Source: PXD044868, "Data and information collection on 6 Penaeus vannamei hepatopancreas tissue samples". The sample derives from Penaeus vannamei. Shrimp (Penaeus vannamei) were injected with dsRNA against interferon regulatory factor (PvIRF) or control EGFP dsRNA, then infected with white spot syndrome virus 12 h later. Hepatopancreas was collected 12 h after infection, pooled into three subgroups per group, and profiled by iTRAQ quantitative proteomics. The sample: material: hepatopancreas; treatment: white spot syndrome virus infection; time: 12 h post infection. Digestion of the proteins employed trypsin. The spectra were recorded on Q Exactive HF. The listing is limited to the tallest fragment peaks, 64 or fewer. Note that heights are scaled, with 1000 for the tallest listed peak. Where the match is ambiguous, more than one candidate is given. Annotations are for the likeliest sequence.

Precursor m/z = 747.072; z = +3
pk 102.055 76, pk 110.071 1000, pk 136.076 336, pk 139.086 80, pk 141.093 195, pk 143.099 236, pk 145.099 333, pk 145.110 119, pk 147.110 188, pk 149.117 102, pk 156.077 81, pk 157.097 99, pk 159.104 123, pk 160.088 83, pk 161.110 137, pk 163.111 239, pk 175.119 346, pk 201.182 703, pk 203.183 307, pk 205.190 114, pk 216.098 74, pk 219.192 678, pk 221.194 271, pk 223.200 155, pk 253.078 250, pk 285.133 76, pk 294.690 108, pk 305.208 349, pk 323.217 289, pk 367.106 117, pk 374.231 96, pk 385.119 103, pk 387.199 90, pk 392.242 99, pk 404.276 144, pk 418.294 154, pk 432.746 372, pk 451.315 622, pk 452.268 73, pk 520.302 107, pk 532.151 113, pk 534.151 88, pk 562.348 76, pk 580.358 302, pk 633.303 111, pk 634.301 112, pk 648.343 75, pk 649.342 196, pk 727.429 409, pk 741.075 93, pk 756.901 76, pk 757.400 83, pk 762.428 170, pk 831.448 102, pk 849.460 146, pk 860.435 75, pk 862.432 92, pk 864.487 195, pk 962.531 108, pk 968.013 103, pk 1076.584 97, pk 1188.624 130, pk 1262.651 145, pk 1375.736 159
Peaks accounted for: 451.315 -> y1, 580.358 -> y2, 727.429 -> y3, 864.487 -> y4, 432.746 -> y4++, 392.242 -> b1, 520.302 -> b2, 649.342 -> b3, 762.428 -> b4, 849.460 -> b5, 962.531 -> b6, 1076.584 -> b7, 1262.651 -> b9, 1375.736 -> b10, 756.901 -> b11++, 562.348 -> y2-H2O, 831.448 -> b5-H2O, 741.075 -> prec-H2O+++, 102.055 -> immonium E, 110.071 -> immonium H, 757.400 -> b11++ isotope
Sequence: (itraq8)-SQELSLNEGLHFEK(itraq8) (confidence 0.99)
PTMs: an iTRAQ 8-plex tag on the N-terminus and an iTRAQ 8-plex tag on K14
Elemental formula: C85[13C]14H159N25[15N]2O31
Backbone bonds with an ion: 12 of 13
Organism: Penaeus vannamei
Measured neutral mass: 2238.194 Da
Order not fixed by the main ion series: E8-G9